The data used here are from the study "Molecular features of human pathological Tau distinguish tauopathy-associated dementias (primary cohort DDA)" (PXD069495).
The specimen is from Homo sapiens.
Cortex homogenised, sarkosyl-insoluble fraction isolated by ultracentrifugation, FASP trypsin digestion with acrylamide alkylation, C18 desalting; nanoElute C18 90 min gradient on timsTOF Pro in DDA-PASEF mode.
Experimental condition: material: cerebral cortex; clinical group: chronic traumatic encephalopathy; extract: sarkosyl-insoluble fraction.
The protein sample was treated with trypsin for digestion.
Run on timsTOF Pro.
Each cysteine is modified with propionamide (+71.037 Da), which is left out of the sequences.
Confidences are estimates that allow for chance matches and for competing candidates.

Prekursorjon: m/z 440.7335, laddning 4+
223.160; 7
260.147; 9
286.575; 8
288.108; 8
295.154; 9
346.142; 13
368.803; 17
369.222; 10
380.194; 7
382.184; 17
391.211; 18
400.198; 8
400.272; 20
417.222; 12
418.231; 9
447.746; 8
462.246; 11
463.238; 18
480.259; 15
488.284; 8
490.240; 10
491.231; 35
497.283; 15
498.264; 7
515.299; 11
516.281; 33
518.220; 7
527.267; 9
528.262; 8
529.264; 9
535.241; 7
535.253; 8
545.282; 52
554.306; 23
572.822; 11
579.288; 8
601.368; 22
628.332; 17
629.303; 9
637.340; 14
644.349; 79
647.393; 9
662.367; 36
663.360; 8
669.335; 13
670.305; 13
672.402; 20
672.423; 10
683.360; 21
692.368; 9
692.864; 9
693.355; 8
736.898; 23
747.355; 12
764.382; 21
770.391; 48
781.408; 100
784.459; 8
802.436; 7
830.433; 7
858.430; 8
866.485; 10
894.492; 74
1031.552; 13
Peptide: CLAQELHLHVQQNR (confident, 99%)
Modifications: only the fixed ones
Molecular formula: C74H122N26O22S
Calculated monoisotopic mass: 1758.8948 Da
Mass error: +5.7 ppm
Explained intensity: 49%
Bond coverage: 10 of 13
Organism: Homo sapiens
Precursor neutral mass: 1758.905 Da
Order not shown by the fragments: C1-L2, A3-Q4, Q12-N13
Assigned peaks: 260.15 (a2), 380.19 (ELH internal), 391.21 (y6^2+), 400.20 (y3-NH3), 417.22 (y3), 447.75 (y7^2+), 516.28 (y8^2+), 527.27 (y4-H2O), 528.26 (y4-NH3), 529.26 (b13^3+), 545.28 (y4), 572.82 (y9^2+), 628.33 (y10-H2O^2+), 637.34 (y10^2+), 644.35 (y5), 692.37 (y11-H2O^2+), 692.86 (y11-NH3^2+), 736.90 (y12^2+), 764.38 (y6-NH3), 781.41 (y6), 894.49 (y7), 1031.55 (y8)